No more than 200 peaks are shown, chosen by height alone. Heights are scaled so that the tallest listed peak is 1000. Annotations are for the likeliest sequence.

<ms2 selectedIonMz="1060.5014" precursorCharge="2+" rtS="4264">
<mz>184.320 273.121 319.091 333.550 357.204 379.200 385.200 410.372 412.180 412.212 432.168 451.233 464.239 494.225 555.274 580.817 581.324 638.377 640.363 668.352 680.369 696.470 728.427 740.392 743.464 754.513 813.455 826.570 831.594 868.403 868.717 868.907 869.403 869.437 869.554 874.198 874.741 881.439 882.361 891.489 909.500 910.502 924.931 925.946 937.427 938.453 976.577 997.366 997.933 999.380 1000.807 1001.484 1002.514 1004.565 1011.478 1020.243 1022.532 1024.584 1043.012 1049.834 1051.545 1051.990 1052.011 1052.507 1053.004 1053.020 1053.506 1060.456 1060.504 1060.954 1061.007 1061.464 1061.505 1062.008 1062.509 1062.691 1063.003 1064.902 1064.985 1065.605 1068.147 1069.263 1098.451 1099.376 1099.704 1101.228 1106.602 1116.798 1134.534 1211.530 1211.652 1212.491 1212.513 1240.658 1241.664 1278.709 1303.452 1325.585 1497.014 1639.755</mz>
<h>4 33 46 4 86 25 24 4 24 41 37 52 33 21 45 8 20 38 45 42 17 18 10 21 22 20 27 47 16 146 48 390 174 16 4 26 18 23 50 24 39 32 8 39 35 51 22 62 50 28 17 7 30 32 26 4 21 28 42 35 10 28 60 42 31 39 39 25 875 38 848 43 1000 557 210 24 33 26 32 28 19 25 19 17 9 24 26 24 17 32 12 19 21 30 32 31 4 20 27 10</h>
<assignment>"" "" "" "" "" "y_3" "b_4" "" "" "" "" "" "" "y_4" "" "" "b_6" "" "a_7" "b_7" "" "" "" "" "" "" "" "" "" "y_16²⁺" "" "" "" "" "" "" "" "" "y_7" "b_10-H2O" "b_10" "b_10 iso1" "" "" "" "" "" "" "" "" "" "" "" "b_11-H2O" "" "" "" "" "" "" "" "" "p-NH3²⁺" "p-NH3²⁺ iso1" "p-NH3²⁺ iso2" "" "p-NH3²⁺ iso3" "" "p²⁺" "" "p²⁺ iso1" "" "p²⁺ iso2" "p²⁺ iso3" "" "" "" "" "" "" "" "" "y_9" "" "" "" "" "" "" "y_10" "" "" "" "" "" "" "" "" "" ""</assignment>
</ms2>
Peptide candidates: {"VGDIPVSGALLTDWSDDTMK": "strong"}
Modified residues: none | Formula: C92H146N22O33S | Theoretical neutral mass: 2119.0143 Da | Cleavages seen: 8 of 19 | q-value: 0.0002 | Precursor neutral mass: 2118.988 Da

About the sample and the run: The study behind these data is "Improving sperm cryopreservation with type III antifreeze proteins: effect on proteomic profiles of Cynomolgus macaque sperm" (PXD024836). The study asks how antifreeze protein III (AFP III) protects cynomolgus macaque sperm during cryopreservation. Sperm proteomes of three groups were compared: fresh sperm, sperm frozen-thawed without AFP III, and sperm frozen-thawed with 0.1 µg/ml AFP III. Recorded for this sample: organism: Macaca fascicularis; material: sperm. Proteins were cut into peptides with trypsin. Analysis was carried out on timsTOF Pro.